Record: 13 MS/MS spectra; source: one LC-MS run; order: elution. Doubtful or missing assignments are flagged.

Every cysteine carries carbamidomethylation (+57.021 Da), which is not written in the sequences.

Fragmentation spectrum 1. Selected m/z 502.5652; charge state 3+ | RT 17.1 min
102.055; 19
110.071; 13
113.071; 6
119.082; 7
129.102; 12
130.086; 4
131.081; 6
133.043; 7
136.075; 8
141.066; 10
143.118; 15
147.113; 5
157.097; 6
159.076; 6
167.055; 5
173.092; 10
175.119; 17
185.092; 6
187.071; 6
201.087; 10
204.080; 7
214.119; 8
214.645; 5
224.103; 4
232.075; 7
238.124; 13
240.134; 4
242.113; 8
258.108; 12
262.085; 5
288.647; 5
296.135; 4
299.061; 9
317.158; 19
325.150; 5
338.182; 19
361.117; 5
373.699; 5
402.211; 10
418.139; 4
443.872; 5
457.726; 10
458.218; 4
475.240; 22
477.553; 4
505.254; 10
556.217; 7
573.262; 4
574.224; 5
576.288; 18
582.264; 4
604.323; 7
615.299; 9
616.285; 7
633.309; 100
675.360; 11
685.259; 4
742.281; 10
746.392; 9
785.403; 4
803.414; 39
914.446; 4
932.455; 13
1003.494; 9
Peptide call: GTT(-18.01)TCAEGIGTHYR
Est. probability: 60%
Other contenders: GTTT(-18.01)CAEGIGTHYR 15%; GT(-18.01)TTCAEGIGTHYR 10%
The site of the modification is ambiguous.
Annotation, assuming the first: [(102.055, "imm E"), (110.071, "imm H"), (131.081, "a2"), (133.043, "imm C(cam)"), (136.075, "imm Y"), (141.066, "b2-H2O"), (157.097, "int(TT(-18.01)-CO)"), (159.076, "b2"), (173.092, "int(AE-CO)"), (175.119, "y1"), (185.092, "int(TT(-18.01))"), (187.071, "int(EG)"), (201.087, "int(AE)"), (204.080, "int(CA-CO)"), (214.119, "a3"), (224.103, "b3-H2O"), (232.075, "int(CA)"), (238.124, "y3²⁺"), (242.113, "b3"), (258.108, "int(AEG)"), (262.085, "int(TC)"), (288.647, "y4²⁺"), (296.135, "int(GTH)"), (317.158, "y5²⁺"), (325.150, "b4-H2O"), (338.182, "y2"), (361.117, "int(CAE)"), (373.699, "y6²⁺"), (402.211, "y7²⁺"), (418.139, "int(CAEG)"), (457.726, "y8-H2O²⁺"), (458.218, "y3-NH3"), (475.240, "y3"), (556.217, "b6-H2O"), (573.262, "y10-H2O²⁺"), (574.224, "b6"), (576.288, "y4"), (582.264, "y10²⁺"), (615.299, "y5-H2O"), (616.285, "y5-NH3"), (633.309, "y5"), (685.259, "b7-H2O"), (742.281, "b8-H2O"), (746.392, "y6"), (785.403, "y7-H2O"), (803.414, "y7"), (914.446, "y8-H2O"), (932.455, "y8"), (1003.494, "y9")]

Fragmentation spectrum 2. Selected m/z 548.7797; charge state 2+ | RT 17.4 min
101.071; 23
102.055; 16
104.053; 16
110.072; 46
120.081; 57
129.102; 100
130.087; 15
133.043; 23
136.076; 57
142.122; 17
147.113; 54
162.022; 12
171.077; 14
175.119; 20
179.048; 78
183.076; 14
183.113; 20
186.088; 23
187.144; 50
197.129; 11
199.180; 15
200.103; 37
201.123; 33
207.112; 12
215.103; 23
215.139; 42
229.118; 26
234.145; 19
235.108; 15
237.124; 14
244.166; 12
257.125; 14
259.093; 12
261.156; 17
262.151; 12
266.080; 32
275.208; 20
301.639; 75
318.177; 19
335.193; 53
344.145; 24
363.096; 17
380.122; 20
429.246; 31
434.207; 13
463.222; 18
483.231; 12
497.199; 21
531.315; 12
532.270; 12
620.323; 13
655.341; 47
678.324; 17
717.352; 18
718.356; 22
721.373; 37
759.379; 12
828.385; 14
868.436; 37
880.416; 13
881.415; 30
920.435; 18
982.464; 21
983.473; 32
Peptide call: LDFTETDKK
Est. probability: 99%
Chemical formula: C48H77N11O18
Precursor error: +0.0 ppm
Annotation: [(102.055, "imm E"), (120.081, "imm F"), (129.102, "y1-H2O"), (130.087, "y1-NH3"), (147.113, "y1"), (201.123, "a2"), (229.118, "b2"), (275.208, "y2"), (483.231, "y8-H2O²⁺"), (620.323, "y5"), (721.373, "y6"), (868.436, "y7"), (983.473, "y8")]

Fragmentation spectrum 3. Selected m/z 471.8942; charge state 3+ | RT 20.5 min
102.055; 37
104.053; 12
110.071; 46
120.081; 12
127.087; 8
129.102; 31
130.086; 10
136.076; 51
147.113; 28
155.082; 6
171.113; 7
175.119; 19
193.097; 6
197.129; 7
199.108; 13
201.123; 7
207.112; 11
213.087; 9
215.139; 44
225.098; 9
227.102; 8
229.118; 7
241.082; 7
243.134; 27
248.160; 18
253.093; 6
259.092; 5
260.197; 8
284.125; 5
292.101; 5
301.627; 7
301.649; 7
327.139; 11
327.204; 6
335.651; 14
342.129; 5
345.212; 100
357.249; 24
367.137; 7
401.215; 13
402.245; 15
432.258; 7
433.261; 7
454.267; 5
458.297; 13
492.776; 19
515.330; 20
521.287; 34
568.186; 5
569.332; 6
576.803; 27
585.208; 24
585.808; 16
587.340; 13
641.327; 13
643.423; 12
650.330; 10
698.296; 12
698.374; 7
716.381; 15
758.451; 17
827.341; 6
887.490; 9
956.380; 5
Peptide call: MSHNN(+0.98)LEEIPTK
Est. probability: 50%
Other contenders: MSHN(+0.98)NLEEIPTK 45%
The site of the modification is ambiguous.
Annotation, assuming the first: [(102.055, "imm E"), (104.053, "imm M"), (110.071, "imm H"), (129.102, "y1-H2O"), (130.086, "y1-NH3"), (147.113, "y1"), (248.160, "y2"), (327.204, "y3-H2O"), (345.212, "y3"), (367.137, "int(HNN(+0.98))"), (458.297, "y4"), (568.186, "b5-NH3"), (569.332, "y5-H2O"), (585.208, "b5"), (587.340, "y5"), (698.296, "b6"), (698.374, "y6-H2O"), (716.381, "y6"), (827.341, "b7"), (956.380, "b8")]

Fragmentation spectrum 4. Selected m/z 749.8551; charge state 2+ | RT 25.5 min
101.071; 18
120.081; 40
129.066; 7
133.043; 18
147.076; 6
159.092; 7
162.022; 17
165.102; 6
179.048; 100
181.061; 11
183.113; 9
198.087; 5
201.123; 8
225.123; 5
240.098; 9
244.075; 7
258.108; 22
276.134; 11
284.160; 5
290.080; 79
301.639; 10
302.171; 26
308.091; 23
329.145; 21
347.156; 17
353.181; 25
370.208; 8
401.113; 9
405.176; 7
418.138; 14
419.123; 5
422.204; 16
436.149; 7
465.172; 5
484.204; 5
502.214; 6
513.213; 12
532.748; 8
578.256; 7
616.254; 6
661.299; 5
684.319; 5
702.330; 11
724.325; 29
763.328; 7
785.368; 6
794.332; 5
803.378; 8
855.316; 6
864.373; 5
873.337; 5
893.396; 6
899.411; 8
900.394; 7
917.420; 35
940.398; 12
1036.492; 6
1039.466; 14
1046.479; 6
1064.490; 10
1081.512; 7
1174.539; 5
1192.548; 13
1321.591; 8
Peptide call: SSTAIVSEPHDDLQ
Est. probability: 90%
Chemical formula: C62H99N17O26
Precursor error: +0.6 ppm
Annotation: [(101.071, "imm Q"), (129.066, "y1-H2O"), (147.076, "y1"), (258.108, "b3-H2O"), (329.145, "b4-H2O"), (347.156, "b4"), (724.325, "y6"), (940.398, "y8"), (1039.466, "y9")]

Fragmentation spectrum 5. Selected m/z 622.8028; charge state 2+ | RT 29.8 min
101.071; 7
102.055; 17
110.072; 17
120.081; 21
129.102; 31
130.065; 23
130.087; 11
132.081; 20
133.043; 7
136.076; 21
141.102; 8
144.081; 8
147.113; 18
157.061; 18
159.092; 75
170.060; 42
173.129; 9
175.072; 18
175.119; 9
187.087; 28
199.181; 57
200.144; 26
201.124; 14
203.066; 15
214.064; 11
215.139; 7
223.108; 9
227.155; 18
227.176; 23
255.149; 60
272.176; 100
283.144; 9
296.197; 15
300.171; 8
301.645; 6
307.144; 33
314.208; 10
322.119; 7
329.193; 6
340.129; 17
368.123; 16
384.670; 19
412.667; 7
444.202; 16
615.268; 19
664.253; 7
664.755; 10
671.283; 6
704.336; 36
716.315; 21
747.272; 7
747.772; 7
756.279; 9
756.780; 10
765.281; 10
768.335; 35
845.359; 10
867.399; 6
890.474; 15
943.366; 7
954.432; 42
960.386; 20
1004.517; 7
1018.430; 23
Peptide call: LISYPYDM(+15.99)AR
Est. probability: 75%
Annotation: [(136.076, "imm Y"), (175.119, "y1"), (199.181, "a2"), (227.176, "b2"), (296.197, "b3-H2O"), (314.208, "b3"), (329.193, "y3-CH4SO"), (384.670, "y6²⁺"), (671.283, "y5"), (704.336, "y6-CH4SO"), (768.335, "y6"), (867.399, "y7-CH4SO"), (954.432, "y8-CH4SO"), (1018.430, "y8")]

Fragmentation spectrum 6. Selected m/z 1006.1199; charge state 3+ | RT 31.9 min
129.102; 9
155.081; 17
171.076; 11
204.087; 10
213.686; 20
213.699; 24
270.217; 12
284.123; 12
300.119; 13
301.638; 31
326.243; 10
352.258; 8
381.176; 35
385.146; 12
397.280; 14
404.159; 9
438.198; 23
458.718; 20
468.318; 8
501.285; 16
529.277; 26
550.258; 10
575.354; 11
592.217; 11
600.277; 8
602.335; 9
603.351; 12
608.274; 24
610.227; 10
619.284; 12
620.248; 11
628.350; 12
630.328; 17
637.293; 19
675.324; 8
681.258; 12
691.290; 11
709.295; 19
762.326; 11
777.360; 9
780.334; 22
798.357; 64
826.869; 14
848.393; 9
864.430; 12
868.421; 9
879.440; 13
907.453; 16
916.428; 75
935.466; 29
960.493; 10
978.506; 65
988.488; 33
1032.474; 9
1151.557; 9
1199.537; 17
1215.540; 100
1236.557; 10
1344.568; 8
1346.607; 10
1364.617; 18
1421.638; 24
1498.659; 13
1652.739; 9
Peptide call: GPPGPSGSP(+15.99)GPQGFQGPPGEP(+15.99)GEP(+15.99)GASGAMGPR
Est. probability: 35%
Annotation: [(155.081, "b2"), (284.123, "int(PGE)"), (300.119, "int(GEP(+15.99))"), (381.176, "int(PPGE)"), (458.718, "y10²⁺"), (550.258, "b7"), (600.277, "int(P(+15.99)GPQGF)"), (608.274, "y13²⁺"), (619.284, "b8-H2O"), (637.293, "b8"), (675.324, "y7"), (798.357, "y17²⁺"), (826.869, "y18²⁺"), (916.428, "y10"), (1032.474, "b12"), (1215.540, "y13"), (1236.557, "b14"), (1344.568, "y14"), (1346.607, "b15-H2O"), (1364.617, "b15"), (1421.638, "b16"), (1498.659, "y16"), (1652.739, "y18")]

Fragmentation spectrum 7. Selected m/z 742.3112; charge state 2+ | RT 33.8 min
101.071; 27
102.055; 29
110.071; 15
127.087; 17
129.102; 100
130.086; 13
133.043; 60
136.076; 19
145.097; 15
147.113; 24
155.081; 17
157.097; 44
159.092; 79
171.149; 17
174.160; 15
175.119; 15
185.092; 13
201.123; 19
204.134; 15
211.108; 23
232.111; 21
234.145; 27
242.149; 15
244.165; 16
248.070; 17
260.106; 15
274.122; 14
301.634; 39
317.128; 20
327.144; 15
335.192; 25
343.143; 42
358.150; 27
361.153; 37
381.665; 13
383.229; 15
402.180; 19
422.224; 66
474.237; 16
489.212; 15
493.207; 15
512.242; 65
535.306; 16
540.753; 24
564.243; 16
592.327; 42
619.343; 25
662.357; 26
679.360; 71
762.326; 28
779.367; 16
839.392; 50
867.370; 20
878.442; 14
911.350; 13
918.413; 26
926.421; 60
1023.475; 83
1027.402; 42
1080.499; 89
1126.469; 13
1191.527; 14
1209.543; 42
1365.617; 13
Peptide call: GNWVCTAMACEGK
Est. probability: 90%
Chemical formula: C60H94N18O20S3
Precursor error: +1.7 ppm
Annotation: [(102.055, "imm E"), (129.102, "y1-H2O"), (130.086, "y1-NH3"), (133.043, "imm C(cam)"), (147.113, "y1"), (159.092, "imm W"), (204.134, "y2"), (358.150, "b3"), (493.207, "y4"), (564.243, "y5"), (867.370, "y8"), (1027.402, "y9"), (1126.469, "y10")]

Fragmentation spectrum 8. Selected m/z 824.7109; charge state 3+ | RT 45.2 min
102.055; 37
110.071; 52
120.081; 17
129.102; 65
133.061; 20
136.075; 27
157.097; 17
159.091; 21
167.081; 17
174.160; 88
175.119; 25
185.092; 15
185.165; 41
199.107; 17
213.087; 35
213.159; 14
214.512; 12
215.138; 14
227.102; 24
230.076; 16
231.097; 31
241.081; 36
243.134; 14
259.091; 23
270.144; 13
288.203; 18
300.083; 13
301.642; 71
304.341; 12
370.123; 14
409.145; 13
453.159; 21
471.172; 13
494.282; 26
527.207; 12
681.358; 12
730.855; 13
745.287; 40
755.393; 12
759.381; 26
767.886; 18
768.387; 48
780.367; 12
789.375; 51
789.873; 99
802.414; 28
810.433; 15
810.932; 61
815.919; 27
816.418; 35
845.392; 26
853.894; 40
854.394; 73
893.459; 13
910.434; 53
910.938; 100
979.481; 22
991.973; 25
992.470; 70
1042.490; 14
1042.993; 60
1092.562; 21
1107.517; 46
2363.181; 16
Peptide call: EEETYIEPEIIEEEEDRYR picked at isotope +1
Est. probability: 90%
Chemical formula: C106H159N25O43
Annotation: [(102.055, "a1"), (136.075, "imm Y"), (175.119, "y1"), (231.097, "a2"), (241.081, "b2-H2O"), (259.091, "b2"), (370.123, "b3-H2O"), (471.172, "b4-H2O"), (494.282, "y3"), (780.367, "y12-H2O²⁺"), (789.375, "y12²⁺"), (789.873, "y12²⁺ 13C"), (845.392, "y13-NH3²⁺"), (853.894, "y13²⁺"), (854.394, "y13²⁺ 13C"), (910.434, "y14²⁺"), (910.938, "y14²⁺ 13C"), (991.973, "y15²⁺"), (992.470, "y15²⁺ 13C"), (1042.490, "y16²⁺"), (1042.993, "y16²⁺ 13C")]

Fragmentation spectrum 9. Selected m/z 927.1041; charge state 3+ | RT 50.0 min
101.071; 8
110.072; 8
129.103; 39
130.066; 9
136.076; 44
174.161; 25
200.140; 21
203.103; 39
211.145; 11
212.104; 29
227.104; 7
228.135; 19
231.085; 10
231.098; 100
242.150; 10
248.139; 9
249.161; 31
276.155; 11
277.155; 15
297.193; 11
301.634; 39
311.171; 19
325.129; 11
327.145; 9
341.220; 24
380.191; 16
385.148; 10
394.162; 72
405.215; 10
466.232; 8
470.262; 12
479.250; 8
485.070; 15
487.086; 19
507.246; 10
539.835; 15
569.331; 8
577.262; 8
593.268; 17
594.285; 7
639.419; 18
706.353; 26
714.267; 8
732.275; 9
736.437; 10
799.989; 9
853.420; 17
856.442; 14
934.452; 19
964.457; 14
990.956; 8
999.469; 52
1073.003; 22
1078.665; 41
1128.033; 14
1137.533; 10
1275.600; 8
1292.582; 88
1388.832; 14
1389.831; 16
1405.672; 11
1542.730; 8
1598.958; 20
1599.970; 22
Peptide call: TEYIQFPEAASHLPTCPW(+31.99)TIEEK
Est. probability: 80%
Annotation: [(101.071, "imm Q"), (110.072, "imm H"), (129.103, "y1-H2O"), (130.066, "y2-NH3²⁺"), (136.076, "imm Y"), (203.103, "y3²⁺"), (211.145, "int(LP)"), (227.104, "int(PE)"), (231.098, "b2"), (242.150, "int(IQ)"), (249.161, "int(YI-CO)"), (276.155, "y2"), (277.155, "int(YI)"), (394.162, "b3"), (405.215, "int(YIQ)"), (479.250, "a4"), (507.246, "b4"), (593.268, "int(PEAASH)"), (934.452, "y7"), (990.956, "y17-NH3²⁺"), (999.469, "y17²⁺"), (1073.003, "y18²⁺"), (1128.033, "y19-H2O²⁺"), (1292.582, "y10"), (1405.672, "y11"), (1542.730, "y12")]

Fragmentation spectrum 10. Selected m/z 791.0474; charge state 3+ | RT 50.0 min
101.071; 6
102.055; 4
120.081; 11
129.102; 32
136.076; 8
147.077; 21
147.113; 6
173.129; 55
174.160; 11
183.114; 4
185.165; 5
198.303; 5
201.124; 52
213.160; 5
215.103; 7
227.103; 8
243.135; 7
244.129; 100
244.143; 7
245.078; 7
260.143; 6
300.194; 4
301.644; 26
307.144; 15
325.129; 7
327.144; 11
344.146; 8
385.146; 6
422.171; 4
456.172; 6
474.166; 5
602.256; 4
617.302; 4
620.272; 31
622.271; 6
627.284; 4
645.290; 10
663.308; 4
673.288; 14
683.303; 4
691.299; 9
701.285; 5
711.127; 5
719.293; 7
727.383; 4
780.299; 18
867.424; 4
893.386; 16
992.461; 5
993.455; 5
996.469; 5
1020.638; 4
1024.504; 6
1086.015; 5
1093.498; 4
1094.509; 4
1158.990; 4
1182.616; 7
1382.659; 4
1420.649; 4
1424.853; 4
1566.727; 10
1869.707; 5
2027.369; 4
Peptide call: SLVDEMKPTFQTVLCPTDCK picked at isotope +2
Est. probability: 99%
Chemical formula: C101H165N25O34S3
Annotation: [(101.071, "imm Q"), (102.055, "imm E"), (120.081, "imm F"), (129.102, "y1-H2O"), (147.113, "y1"), (173.129, "a2"), (183.114, "b2-H2O"), (201.124, "b2"), (300.194, "b3"), (307.144, "y2"), (344.146, "int(VDE)"), (422.171, "y3"), (474.166, "int(CPTD)"), (602.256, "y5-H2O"), (620.272, "y5"), (780.299, "y6"), (893.386, "y7"), (992.461, "y8"), (1093.498, "y9"), (1094.509, "y9 13C"), (1566.727, "y13")]

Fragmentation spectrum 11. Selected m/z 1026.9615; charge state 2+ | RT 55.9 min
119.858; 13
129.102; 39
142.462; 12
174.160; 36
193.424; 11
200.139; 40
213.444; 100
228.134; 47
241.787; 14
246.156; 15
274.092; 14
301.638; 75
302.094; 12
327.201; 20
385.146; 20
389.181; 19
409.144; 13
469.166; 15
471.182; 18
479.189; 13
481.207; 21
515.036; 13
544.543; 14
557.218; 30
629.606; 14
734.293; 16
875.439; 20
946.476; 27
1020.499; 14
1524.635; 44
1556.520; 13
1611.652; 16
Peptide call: NIVNSPWCSLFDEEDAR picked at isotope +1
Est. probability: 90%
Chemical formula: C88H130N24O31S
Annotation: [(200.139, "a2"), (228.134, "b2"), (246.156, "y2"), (327.201, "b3"), (734.293, "y6"), (1524.635, "y12")]

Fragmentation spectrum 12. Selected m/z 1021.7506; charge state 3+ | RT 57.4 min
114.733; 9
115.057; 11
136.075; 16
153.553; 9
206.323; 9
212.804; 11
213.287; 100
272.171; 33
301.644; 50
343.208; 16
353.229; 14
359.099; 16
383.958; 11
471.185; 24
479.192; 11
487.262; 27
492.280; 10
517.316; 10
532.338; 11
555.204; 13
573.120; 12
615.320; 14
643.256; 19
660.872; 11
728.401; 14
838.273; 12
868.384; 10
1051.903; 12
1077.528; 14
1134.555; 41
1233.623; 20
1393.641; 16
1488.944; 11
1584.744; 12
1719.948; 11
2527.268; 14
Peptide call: CSGASDNYGATCDYFCVGGYELQGSPAR picked at isotope +1
Est. probability: 90%
Chemical formula: C127H184N36O47S3
Annotation: [(136.075, "imm Y"), (343.208, "y3"), (487.262, "y5"), (615.320, "y6"), (728.401, "y7"), (838.273, "b8-NH3"), (1077.528, "y10"), (1134.555, "y11"), (1233.623, "y12"), (1393.641, "y13")]

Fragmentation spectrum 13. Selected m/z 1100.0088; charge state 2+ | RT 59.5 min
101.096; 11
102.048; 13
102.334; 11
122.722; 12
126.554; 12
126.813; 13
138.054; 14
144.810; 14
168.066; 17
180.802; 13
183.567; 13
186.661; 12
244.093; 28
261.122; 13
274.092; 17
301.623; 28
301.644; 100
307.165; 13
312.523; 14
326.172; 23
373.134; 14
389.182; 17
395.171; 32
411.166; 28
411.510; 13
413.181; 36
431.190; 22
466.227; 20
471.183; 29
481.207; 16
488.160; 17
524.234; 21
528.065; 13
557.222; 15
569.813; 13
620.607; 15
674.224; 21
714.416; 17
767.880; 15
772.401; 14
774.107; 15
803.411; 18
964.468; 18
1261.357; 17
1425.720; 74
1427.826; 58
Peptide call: NEEDDAVPTLYNSLIDFDK picked at isotope +1
Est. probability: 75%
Annotation: [(244.093, "b2"), (373.134, "b3"), (488.160, "b4"), (524.234, "y4"), (674.224, "b6"), (1425.720, "y12")]

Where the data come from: Sampled organism(s): Xenopus laevis. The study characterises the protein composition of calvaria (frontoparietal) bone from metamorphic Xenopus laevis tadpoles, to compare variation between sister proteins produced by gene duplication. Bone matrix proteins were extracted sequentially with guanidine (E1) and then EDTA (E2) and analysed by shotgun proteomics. The proteins underwent trypsin digestion. The instrument in this experiment was Q Exactive HF-X; ions were fragmented by HCD.